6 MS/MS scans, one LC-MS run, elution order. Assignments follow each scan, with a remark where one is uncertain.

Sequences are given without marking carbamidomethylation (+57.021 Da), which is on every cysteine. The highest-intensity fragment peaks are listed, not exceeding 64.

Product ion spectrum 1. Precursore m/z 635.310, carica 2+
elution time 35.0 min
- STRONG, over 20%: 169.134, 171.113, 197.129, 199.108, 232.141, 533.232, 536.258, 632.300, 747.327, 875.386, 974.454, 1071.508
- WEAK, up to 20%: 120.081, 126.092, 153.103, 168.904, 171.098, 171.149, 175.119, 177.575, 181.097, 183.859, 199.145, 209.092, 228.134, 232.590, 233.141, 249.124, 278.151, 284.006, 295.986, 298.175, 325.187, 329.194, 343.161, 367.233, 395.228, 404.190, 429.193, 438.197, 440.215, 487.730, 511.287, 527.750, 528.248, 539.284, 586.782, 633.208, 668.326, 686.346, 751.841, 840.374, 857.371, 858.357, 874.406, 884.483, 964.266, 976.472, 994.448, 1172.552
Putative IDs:
#1 PTPVQDVQ[Deamidated]GDGR | 0.99
Organism: Homo sapiens
Ion assignments:
175.119	y_1+
232.141	y_2+
404.190	y_4+
533.232	y_5+
632.300	y_6+
747.327	y_7+
875.386	y_8+
438.197	y_8++
974.454	y_9+
487.730	y_9++
1071.508	y_10+
536.258	y_10++
1172.552	y_11+
586.782	y_11++
199.108	b_2+
395.228	b_4+
857.371	y_8-H2O+
858.357	y_8-NH3+
429.193	y_8-H2O++
181.097	b_2-H2O+
278.151	b_3-H2O+
171.113	a_2+
367.233	a_4+
169.134	internal-PV-CO
197.129	internal-PV
228.134	internal-VQ
298.175	internal-TPV
325.187	internal-PVQ
343.161	internal-VQD
440.215	internal-PVQD
539.284	internal-PVQDV
668.326	internal-PVQDVQ[Deamidated]

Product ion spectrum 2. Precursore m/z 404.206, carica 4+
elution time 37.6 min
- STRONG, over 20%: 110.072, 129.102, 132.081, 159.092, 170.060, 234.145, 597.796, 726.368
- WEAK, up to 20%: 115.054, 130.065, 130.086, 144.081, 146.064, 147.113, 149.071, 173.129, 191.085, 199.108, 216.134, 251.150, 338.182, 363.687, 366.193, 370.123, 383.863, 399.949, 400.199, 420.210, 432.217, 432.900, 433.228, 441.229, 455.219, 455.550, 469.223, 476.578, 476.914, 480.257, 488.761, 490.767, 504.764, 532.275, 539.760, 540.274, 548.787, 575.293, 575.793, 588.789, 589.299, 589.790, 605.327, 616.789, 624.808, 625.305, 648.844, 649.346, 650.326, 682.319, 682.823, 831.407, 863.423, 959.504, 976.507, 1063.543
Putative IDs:
#1 WMSLHHRFVADSK | 0.99
Organism: Homo sapiens
Ion assignments:
147.113	y_1+
234.145	y_2+
420.210	y_4+
959.504	y_8+
480.257	y_8++
548.787	y_9++
366.193	y_9+++
605.327	y_10++
648.844	y_11++
432.900	y_11+++
476.578	y_12+++
129.102	y_1-H2O+
130.086	y_1-NH3+
216.134	y_2-H2O+
540.274	y_9-NH3++
539.760	b_8-NH3++
624.808	b_10-NH3++
682.319	b_11-NH3++
399.949	parent-NH3++++
251.150	internal-LH
338.182	internal-SLH
469.223	internal-MSLH
110.072	immonium H
159.092	immonium W
400.199	parent-NH3++++ 13C
476.914	y_12+++ 13C
649.346	y_11++ 13C
682.823	b_11-NH3++ 13C

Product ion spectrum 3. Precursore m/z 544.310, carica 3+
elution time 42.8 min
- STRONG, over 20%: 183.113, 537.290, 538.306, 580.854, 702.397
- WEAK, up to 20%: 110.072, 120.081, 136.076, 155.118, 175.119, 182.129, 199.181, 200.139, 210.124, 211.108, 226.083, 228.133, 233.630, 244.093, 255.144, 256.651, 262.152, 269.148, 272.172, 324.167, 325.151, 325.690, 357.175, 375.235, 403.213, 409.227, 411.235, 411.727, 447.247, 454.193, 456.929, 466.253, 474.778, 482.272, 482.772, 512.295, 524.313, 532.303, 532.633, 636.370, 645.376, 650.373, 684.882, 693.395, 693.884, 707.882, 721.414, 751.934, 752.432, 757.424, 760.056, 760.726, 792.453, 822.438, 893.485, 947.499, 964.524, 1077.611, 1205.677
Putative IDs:
#1 QVNELVRAALAGHPR | 0.99
Organism: Homo sapiens
Ion assignments:
175.119	y_1+
272.172	y_2+
409.227	y_3+
466.253	y_4+
233.630	y_4++
537.290	y_5+
269.148	y_5++
650.373	y_6+
325.690	y_6++
721.414	y_7+
792.453	y_8+
474.778	y_9++
524.313	y_10++
580.854	y_11++
645.376	y_12++
702.397	y_13++
751.934	y_14++
228.133	b_2+
255.144	y_2-NH3+
636.370	y_12-H2O++
693.395	y_13-H2O++
693.884	y_13-NH3++
210.124	b_2-H2O+
211.108	b_2-NH3+
324.167	b_3-H2O+
325.151	b_3-NH3+
454.193	b_4-NH3+
411.235	b_7-H2O++
411.727	b_7-NH3++
893.485	b_8-NH3+
447.247	b_8-NH3++
964.524	b_9-NH3+
482.272	b_9-H2O++
1077.611	b_10-NH3+
200.139	a_2+
538.306	parent-H2O+++
226.083	internal-NE-H2O
244.093	internal-NE
357.175	internal-NEL
110.072	immonium H
482.772	b_9-H2O++ 13C
752.432	y_14++ 13C

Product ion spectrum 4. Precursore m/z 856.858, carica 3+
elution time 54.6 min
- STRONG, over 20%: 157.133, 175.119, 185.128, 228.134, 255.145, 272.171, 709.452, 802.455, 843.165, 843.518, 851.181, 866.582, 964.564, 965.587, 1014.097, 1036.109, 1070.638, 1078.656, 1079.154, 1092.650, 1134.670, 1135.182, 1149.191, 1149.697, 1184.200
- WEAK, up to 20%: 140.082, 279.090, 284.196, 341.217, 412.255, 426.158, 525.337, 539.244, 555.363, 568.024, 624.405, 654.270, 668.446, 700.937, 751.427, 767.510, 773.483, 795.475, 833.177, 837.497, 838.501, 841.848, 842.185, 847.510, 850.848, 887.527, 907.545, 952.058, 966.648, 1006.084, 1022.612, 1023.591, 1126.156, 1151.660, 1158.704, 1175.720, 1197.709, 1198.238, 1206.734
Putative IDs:
#1 AIVQLVNERQPQARVVVLGLLPR | 0.99
Organism: Homo sapiens
Ion assignments:
175.119	y_1+
272.171	y_2+
555.363	y_5+
668.446	y_6+
767.510	y_7+
866.582	y_8+
709.452	y_13++
773.483	y_14++
1022.612	y_18++
1079.154	y_19++
795.475	y_21+++
833.177	y_22+++
185.128	b_2+
284.196	b_3+
412.255	b_4+
525.337	b_5+
624.405	b_6+
1023.591	b_9+
1151.660	b_10+
802.455	b_14++
1036.109	b_19++
1092.650	b_20++
1149.191	b_21++
1197.709	b_22++
255.145	y_2-NH3+
700.937	y_13-NH3++
907.545	y_16-NH3++
964.564	y_17-NH3++
1014.097	y_18-NH3++
1070.638	y_19-NH3++
1134.670	y_20-NH3++
1184.200	y_21-NH3++
157.133	a_2+
850.848	parent-H2O+++
851.181	parent-NH3+++
228.134	internal-VQ
341.217	internal-IVQ
1135.182	y_20-NH3++ 13C
1149.697	b_21++ 13C

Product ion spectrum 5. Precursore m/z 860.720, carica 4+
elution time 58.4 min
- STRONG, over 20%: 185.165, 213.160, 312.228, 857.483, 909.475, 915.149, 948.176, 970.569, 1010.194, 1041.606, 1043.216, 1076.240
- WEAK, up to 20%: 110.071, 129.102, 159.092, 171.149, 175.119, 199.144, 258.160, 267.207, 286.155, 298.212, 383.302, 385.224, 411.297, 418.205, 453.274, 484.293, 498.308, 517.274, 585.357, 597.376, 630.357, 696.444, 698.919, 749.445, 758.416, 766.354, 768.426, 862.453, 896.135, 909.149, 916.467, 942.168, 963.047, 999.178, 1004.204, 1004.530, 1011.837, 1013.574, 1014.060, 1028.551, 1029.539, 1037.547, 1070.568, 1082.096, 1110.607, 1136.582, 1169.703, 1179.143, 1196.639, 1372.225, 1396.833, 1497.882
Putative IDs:
#1 IVVVWVGTNNHGHTAEQVTGGIKAIVQLVNER isolated at M+1 | 0.75
#2 IVVVWVGTN[Deamidated]NHGHTAEQVTGGIKAIVQLVNER | 0.05
#3 IVVVWVGTNN[Deamidated]HGHTAEQVTGGIKAIVQLVNER | 0.05
Organism: Homo sapiens
Ion assignments under the best match:
175.119	y_1+
418.205	y_3+
517.274	y_4+
630.357	y_5+
758.416	y_6+
857.483	y_7+
970.569	y_8+
1041.606	y_9+
1169.703	y_10+
585.357	y_10++
1396.833	y_13+
698.919	y_13++
1497.882	y_14+
749.445	y_14++
963.047	y_18++
1013.574	y_19++
1082.096	y_20++
1110.607	y_21++
1179.143	y_22++
862.453	y_24+++
896.135	y_25+++
1372.225	y_26++
915.149	y_26+++
948.176	y_27+++
1010.194	y_28+++
1043.216	y_29+++
1076.240	y_30+++
213.160	b_2+
312.228	b_3+
411.297	b_4+
597.376	b_5+
696.444	b_6+
286.155	y_2-H2O+
185.165	a_2+
383.302	a_4+
171.149	internal-VV-CO
199.144	internal-VV
298.212	internal-VVV
385.224	internal-VVW
484.293	internal-VVVW
110.071	immonium H
159.092	immonium W

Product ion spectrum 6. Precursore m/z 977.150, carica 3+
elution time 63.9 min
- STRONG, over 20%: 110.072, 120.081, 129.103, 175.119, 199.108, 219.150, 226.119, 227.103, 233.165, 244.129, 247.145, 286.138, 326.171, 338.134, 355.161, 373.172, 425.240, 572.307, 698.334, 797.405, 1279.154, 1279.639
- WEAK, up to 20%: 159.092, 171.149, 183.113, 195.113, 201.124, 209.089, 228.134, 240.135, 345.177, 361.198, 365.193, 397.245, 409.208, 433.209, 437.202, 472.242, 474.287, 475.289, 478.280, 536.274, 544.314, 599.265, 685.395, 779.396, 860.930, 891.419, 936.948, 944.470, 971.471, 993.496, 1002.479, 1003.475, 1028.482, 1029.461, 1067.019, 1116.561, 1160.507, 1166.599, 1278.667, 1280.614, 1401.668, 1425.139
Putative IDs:
#1 DKEPEVVFIGDSLVQLMHQ[Deamidated]CEIWR | 0.80
#2 DKEPEVVFIGDSLVQ[Deamidated]LMHQCEIWR | 0.20
Same sequence; the site is what is uncertain.
Organism: Homo sapiens
Ion assignments under the best match:
175.119	y_1+
361.198	y_2+
474.287	y_3+
1029.461	y_7+
1160.507	y_8+
1401.668	y_10+
936.948	y_15++
993.496	y_16++
1067.019	y_17++
1116.561	y_18++
1279.154	y_21++
244.129	b_2+
373.172	b_3+
599.265	b_5+
698.334	b_6+
797.405	b_7+
944.470	b_8+
226.119	b_2-H2O+
227.103	b_2-NH3+
355.161	b_3-H2O+
779.396	b_7-H2O+
345.177	a_3+
971.471	parent-NH3+++
183.113	internal-SL-H2O
201.124	internal-SL
219.150	internal-VF-CO
228.134	internal-VQ
247.145	internal-VF
286.138	internal-IGD
326.171	internal-PEV
425.240	internal-PEVV
433.209	internal-FIGD
572.307	internal-PEVVF
685.395	internal-PEVVFI
110.072	immonium H
120.081	immonium F
159.092	immonium W

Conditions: Organism(s): Homo sapiens. Peptides were produced with trypsin as the protease. The method of fragmentation was HCD.